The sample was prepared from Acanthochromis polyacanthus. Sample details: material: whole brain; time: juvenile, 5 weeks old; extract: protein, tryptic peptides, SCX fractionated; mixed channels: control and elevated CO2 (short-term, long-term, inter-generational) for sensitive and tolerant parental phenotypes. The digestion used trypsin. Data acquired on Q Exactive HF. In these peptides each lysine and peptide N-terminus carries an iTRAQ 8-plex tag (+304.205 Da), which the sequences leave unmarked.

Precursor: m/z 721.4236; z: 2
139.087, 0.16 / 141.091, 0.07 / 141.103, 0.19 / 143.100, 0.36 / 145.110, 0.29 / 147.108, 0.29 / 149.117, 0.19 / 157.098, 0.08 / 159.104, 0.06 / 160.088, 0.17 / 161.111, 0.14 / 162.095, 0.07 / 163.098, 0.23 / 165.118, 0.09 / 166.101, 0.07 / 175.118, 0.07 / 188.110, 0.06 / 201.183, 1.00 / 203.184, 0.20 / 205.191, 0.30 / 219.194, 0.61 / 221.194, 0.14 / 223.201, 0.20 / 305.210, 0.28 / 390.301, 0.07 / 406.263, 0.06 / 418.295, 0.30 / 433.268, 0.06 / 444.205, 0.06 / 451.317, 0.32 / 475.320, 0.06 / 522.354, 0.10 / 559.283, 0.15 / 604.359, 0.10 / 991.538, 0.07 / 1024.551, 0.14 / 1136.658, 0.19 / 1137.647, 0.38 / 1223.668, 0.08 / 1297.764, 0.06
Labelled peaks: y1 = 451.317, y2 = 522.354, y8 = 1024.551, b1 = 418.295, b2 = 475.320, b3 = 604.359, b8 = 991.538, a1 = 390.301, whole tag = 305.210
Potential peptides:
1. LGESASAAK: almost certain, 99%
Formula: C48[13C]14H108N16[15N]2O20
Calculated monoisotopic mass: 1440.8398 Da
Precursor mass error: -4.9 ppm
Matched intensity: 19%
Measured neutral mass: 1440.833 Da